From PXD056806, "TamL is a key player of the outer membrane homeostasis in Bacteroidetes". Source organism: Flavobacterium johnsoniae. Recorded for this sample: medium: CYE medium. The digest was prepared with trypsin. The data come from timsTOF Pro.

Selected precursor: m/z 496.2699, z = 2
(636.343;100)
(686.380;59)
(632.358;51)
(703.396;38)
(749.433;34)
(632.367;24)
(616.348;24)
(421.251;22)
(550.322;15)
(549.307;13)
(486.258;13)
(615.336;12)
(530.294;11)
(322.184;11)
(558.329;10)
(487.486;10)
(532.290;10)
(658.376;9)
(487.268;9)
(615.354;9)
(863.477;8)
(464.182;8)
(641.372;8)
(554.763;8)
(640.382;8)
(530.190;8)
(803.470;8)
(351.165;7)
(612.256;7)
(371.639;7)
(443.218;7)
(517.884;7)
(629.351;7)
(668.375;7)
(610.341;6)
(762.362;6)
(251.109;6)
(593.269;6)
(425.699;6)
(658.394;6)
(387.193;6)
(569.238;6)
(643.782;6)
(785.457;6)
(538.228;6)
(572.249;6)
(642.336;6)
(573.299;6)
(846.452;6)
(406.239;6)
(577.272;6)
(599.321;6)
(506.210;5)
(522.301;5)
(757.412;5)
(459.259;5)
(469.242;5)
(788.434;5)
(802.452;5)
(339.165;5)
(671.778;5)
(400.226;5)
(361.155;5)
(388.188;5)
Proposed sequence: GANLSQVFR (firm, 99%)
Chemical formula: C43H70N14O13
Monoisotopic mass: 990.5247 Da
Intensity explained: 30%
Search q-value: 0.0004
Neutral mass: 990.525 Da
Explained peaks: 322.184: y2, 421.251: y3, 549.307: y4, 636.343: y5, 749.433: y6, 863.477: y7, 443.218: b5, 532.290: y4-17, 846.452: y7-17, 339.165: b4-17, 487.268: precursor-18^2+